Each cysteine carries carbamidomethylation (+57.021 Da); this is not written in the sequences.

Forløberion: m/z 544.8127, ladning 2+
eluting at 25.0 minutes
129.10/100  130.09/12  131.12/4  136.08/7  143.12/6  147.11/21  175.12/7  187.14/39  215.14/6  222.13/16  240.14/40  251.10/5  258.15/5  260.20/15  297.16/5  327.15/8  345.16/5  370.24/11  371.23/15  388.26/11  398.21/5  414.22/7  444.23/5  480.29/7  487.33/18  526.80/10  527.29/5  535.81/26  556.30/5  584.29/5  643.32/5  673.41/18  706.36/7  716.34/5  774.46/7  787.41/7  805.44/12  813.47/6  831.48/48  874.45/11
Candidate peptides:
1) EKGTWVQLK [99%]
PTMs: none
Elemental formula: C50H81N13O14
Calculated mass: 1087.6026 Da
Precursor error: +7.6 ppm
Backbone bonds with an ion: 8 of 8
Measured neutral mass: 1087.611 Da
Explained peaks:
129.10/100[y1-H2O]  130.09/12[y1-NH3]  131.12/4[?]  136.08/7[?]  143.12/6[?]  147.11/21[y1]  175.12/7[?]  187.14/39[?]  215.14/6[?]  222.13/16[?]  240.14/40[b2-H2O]  251.10/5[?]  258.15/5[?]  260.20/15[y2]  297.16/5[b3-H2O]  327.15/8[int GTW-H2O]  345.16/5[int GTW]  370.24/11[?]  371.23/15[y3-NH3]  388.26/11[y3]  398.21/5[b4-H2O]  414.22/7[int WVQ]  444.23/5[int GTWV]  480.29/7[y8^2+]  487.33/18[y4]  526.80/10[?]  527.29/5[?]  535.81/26[prec-H2O^2+]  556.30/5[?]  584.29/5[b5-H2O]  643.32/5[?]  673.41/18[y5]  706.36/7[?]  716.34/5[?]  774.46/7[y6]  787.41/7[?]  805.44/12[?]  813.47/6[y7-H2O]  831.48/48[y7]  874.45/11[?]

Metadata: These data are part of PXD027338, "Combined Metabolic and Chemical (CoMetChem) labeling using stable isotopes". Taxon: Mus musculus. Cleavage enzyme: trypsin. Fragmentation method: HCD.